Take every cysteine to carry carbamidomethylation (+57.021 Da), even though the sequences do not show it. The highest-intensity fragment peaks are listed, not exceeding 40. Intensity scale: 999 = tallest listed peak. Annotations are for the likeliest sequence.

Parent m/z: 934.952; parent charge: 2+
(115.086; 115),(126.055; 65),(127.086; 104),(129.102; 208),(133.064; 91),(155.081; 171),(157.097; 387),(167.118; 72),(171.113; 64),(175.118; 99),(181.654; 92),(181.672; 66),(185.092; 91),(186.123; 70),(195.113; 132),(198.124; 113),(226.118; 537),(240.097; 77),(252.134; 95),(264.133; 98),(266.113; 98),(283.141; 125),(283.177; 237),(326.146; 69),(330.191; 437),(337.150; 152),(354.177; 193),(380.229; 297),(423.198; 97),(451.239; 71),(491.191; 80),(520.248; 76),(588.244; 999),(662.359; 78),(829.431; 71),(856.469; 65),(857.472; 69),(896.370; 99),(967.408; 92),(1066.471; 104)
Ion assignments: 491.19: y5, 588.24: y6, 896.37: y10, 967.41: y11, 1066.47: y12, 155.08: b2-H2O, 226.12: b3-H2O
Best hit: ATAVEAFIVAGGGHPPASCG (confidence 90%)
Mods: only the fixed ones; Molecular formula: C81H125N23O26S; Intensity explained: 33%; From protein: Uncharacterized protein (Rv1778c, O33181); Protein positions: 130-149; Organism: Mycobacterium tuberculosis; Observed mass: 1867.889 Da; Order not shown by the fragments: A1-I8, G11-H14, P16-G20

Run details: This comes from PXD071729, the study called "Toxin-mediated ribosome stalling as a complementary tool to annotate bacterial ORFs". Species: Mycobacterium tuberculosis H37Rv. Enzyme used for proteolysis: trypsin. The instrument used was Orbitrap Eclipse.